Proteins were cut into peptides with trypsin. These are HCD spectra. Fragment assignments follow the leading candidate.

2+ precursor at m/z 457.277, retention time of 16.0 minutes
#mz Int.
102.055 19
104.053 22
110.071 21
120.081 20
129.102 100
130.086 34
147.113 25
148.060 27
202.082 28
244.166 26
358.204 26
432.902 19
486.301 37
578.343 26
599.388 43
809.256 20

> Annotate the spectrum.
{"147.113": "y1+", "244.166": "y2+", "358.204": "y3+", "486.301": "y4+", "599.388": "y5+", "202.082": "b2+", "129.102": "y1-H2O+", "130.086": "y1-NH3+"}

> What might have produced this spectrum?
NSILKNPK (firm)

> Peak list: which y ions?
y1, y2, y3, y4 and y5.